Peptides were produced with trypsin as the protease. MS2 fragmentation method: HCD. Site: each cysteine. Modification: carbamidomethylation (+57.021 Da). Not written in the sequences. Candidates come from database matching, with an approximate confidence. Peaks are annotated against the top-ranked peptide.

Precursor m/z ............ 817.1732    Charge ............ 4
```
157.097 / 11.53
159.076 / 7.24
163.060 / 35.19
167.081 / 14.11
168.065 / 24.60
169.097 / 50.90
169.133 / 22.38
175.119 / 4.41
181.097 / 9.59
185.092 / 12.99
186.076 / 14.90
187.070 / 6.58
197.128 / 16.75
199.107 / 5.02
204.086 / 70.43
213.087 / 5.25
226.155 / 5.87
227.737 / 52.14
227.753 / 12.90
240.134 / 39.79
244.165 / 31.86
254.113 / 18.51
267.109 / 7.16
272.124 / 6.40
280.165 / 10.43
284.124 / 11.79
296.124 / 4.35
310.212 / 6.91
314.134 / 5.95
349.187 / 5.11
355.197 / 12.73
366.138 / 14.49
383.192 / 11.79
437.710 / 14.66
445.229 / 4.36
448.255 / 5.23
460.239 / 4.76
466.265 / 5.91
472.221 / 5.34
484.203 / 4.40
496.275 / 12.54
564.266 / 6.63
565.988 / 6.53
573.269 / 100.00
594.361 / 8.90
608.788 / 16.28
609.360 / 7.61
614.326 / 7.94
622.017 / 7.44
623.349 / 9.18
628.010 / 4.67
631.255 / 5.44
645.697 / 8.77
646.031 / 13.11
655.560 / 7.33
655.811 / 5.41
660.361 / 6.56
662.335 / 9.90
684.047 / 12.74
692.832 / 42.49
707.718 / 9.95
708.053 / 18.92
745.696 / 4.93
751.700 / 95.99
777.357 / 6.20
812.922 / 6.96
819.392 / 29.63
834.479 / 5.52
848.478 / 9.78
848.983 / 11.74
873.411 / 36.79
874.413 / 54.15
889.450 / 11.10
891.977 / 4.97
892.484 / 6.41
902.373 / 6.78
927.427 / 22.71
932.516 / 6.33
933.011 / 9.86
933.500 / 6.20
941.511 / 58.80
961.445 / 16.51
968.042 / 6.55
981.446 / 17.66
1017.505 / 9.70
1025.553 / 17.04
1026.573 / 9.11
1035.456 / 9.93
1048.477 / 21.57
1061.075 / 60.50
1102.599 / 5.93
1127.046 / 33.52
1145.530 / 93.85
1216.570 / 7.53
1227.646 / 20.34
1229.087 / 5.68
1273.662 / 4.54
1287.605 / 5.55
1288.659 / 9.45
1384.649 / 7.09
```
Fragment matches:
157.097 int. PS-CO
159.076 a2+
167.081 int. PS-H2O
169.097 int. PA
169.133 int. PV-CO
181.097 int. PT-H2O
185.092 int. PS
187.070 b2+
197.128 int. PV
199.107 int. PT
213.087 int. DP
226.155 y2-H2O+
240.134 int. PAA
244.165 y2+
254.113 int. PSS-H2O
272.124 int. PSS
284.124 b3+
296.124 int. PDT-H2O
310.212 int. PVL
314.134 int. PDT
355.197 y3-H2O+
383.192 b4+
437.710 y8++
460.239 y4+
466.265 int. PAPTV
472.221 y9-H2O++
484.203 int. PSSPD
496.275 b5+
564.266 y11-H2O++
573.269 y11++
608.788 y12++
609.360 b6+
628.010 b18+++
631.255 int. PDTTSE
660.361 b19+++
662.335 y6+
692.832 y14++
707.718 b21+++
708.053 b21+++ isotope
777.357 y7+
812.922 p-NH3++++
874.413 y8+
891.977 b17++
892.484 b17++ isotope
941.511 b18++
961.445 y9+
1025.553 b20++
1048.477 y10+
1061.075 b21++
1145.530 y11+
1216.570 y12+
1287.605 y13+
1288.659 b12+
1384.649 y14+
Shortlist: {"ADPVLLNNHSNLKPAPTVPAAPSSPDTTSEPK": 0.99}
Elemental formula: C142H229N39O49 | Calculated mass: 3264.6626 Da | Precursor mass error: +0.3 ppm | Bond coverage: 18 of 31 | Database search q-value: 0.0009 | Precursor neutral mass: 3264.664 Da